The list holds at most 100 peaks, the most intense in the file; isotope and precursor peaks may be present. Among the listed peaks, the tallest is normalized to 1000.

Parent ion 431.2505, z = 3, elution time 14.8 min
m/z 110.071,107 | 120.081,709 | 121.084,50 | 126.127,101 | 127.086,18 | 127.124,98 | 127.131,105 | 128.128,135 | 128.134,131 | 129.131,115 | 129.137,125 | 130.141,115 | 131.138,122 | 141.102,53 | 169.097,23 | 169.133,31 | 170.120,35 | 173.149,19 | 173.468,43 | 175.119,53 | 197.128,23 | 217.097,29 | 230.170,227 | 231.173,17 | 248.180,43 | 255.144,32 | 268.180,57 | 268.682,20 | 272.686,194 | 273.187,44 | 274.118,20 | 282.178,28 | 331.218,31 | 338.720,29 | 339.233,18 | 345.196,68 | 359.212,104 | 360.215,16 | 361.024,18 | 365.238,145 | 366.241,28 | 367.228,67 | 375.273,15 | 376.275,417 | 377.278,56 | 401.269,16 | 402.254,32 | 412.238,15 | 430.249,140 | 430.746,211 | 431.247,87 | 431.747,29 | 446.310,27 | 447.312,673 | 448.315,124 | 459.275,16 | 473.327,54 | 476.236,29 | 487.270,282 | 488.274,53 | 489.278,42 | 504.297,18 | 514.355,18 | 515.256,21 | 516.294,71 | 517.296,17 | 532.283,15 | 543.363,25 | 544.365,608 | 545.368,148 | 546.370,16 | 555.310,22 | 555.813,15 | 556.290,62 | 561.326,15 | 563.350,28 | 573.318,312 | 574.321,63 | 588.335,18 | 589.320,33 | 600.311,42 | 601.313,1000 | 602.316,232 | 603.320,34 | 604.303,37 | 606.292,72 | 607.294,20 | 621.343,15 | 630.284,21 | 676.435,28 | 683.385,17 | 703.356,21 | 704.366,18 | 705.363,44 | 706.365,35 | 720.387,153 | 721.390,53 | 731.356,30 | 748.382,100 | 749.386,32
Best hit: [+229.1629]-EAGNFPAK[+229.1629], 98%
Modified residues: a TMT 6/10/11-plex tag on the N-terminus and a TMT 6/10/11-plex tag on K8
Calculated mass: 1290.7338 Da
Matched intensity: 76%
Cleavages seen: 6 of 7
Source protein: Cytochrome c oxidase subunit (CTHT_0002630, G0RZE0)
Measured neutral mass: 1290.730 Da
Order not shown by the fragments: A2-G3
Annotated peaks: 376.275 -> y1, 447.312 -> y2, 544.365 -> y3, 272.686 -> y3 2+, 359.212 -> b1, 487.270 -> b3, 601.313 -> b4, 748.382 -> b5, 412.238 -> b2-H2O, 731.356 -> b5-NH3, 331.218 -> a1, 402.254 -> a2, 459.275 -> a3, 573.318 -> a4, 720.387 -> a5, 431.247 -> p 3+, 141.102 -> PA-CO internal, 169.097 -> PA internal, 120.081 -> Imm-F, 230.170 -> cleaved tag, 126.127 -> reporter ion, 127.124 -> reporter ion, 127.131 -> reporter ion, 128.128 -> reporter ion, 128.134 -> reporter ion, 129.131 -> reporter ion, 129.137 -> reporter ion, 130.141 -> reporter ion, 131.138 -> reporter ion, 121.084 -> Imm-F M+1, 231.173 -> cleaved tag M+1, 273.187 -> y3 2+ M+1, 360.215 -> b1 M+1, 377.278 -> y1 M+1, 448.315 -> y2 M+1, 488.274 -> b3 M+1, 545.368 -> y3 M+1, 546.370 -> y3 M+2, 574.321 -> a4 M+1, 602.316 -> b4 M+1, 603.320 -> b4 M+2, 721.390 -> a5 M+1, 749.386 -> b5 M+1

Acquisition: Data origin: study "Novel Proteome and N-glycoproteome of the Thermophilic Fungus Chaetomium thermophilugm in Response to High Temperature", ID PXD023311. The sample was obtained from Thermochaetoides thermophila. Conditions of this sample: strain: CGMCC 3.17990; material: mycelium; medium: CCM medium; time: 3 days growth; temperature: 30, 50 and 55 °C mixed in one TMT set; fraction: 1. The sample was digested using trypsin. Note that the data were acquired on Q Exactive Plus with HCD fragmentation.